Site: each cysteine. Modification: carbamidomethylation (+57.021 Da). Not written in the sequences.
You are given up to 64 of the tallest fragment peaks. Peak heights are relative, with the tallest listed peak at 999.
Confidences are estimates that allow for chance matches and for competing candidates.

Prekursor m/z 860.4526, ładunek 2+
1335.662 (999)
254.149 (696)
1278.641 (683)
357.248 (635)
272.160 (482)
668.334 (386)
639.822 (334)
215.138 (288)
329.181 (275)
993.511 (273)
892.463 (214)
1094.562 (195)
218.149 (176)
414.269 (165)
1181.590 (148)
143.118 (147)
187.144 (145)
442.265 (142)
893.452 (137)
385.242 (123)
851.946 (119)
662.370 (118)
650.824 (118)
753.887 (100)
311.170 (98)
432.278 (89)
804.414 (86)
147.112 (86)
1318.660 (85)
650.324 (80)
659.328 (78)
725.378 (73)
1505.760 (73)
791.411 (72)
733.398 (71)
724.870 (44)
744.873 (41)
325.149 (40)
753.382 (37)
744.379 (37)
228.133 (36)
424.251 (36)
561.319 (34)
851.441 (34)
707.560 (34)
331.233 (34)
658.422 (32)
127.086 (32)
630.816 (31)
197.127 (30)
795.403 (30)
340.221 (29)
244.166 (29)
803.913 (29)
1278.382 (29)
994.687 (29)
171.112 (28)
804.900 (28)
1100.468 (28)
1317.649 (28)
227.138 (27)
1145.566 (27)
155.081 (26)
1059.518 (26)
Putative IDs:
* ITGIGPSTTTETETIAK: almost certain
Chemical formula: C73H126N18O29 | Intensity explained: 88% | Backbone bonds with an ion: 16 of 16 | Protein: Vacuolar protein sorting-associated protein 26A (VPS26A, O75436) | Residues: 216-232 | Species: Homo sapiens | Neutral mass: 1718.891 Da | Order not shown by the fragments: none
Fragment ions: 127.086 (internal GP-CO), 143.118 (internal GI-CO), 147.112 (y1), 155.081 (internal GP), 171.112 (internal GI), 187.144 (a2), 197.127 (b2-H2O), 215.138 (b2), 218.149 (y2), 228.133 (internal GIG), 244.166 (a3), 254.149 (b3-H2O), 272.160 (b3), 329.181 (internal TGIG), 331.233 (y3), 357.248 (a4), 385.242 (b4), 414.269 (y4-H2O), 424.251 (b5-H2O), 432.278 (y4), 442.265 (b5), 561.319 (y5), 630.816 (y12-H2O++), 639.822 (y12++), 659.328 (y13-H2O++), 662.370 (y6), 668.334 (y13++), 724.870 (y14++), 725.378 (y14++ M+1), 744.379 (y15-H2O++), 744.873 (y15-NH3++), 753.382 (y15++), 791.411 (y7), 795.403 (y16-NH3++), 803.913 (y16++), 851.441 (p-H2O++), 851.946 (p-NH3++), 892.463 (y8), 993.511 (y9), 1094.562 (y10), 1181.590 (y11), 1278.641 (y12), 1317.649 (y13-H2O), 1335.662 (y13), 1505.760 (y15)

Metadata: Biological source: Homo sapiens. The technique used to fragment the peptides was HCD.